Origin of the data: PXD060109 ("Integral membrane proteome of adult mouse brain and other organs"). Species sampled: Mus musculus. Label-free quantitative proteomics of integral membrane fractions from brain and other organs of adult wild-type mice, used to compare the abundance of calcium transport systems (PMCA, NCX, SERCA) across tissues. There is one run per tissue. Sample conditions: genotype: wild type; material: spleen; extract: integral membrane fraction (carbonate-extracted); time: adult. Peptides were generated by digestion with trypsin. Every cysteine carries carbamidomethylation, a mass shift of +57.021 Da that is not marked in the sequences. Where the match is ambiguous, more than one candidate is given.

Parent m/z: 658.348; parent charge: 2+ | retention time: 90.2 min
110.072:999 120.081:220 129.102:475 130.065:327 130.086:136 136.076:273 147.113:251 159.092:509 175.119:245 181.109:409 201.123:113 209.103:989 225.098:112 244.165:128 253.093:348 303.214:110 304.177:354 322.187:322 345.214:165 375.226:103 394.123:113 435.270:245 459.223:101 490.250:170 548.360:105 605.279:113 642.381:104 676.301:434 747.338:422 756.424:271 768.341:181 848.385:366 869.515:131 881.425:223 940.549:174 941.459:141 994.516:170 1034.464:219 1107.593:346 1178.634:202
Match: HALIIYDDLS[Formyl]K (90%)
Modifications: formylation on S10
Elemental formula: C60H94N14O19
Bonds covered: 9 of 10
Identified fragments: 147.113 y(1); 375.226 y(3); 490.250 y(4); 605.279 y(5); 768.341 y(6); 881.425 y(7); 994.516 y(8); 1107.593 y(9); 1178.634 y(10); 209.103 b(2); 322.187 b(3); 435.270 b(4); 548.360 b(5); 129.102 y(1)-H2O; 130.086 y(1)-NH3; 304.177 b(3)-H2O; 181.109 a(2); 394.123 YDD internal; 110.072 imm(H); 136.076 imm(Y)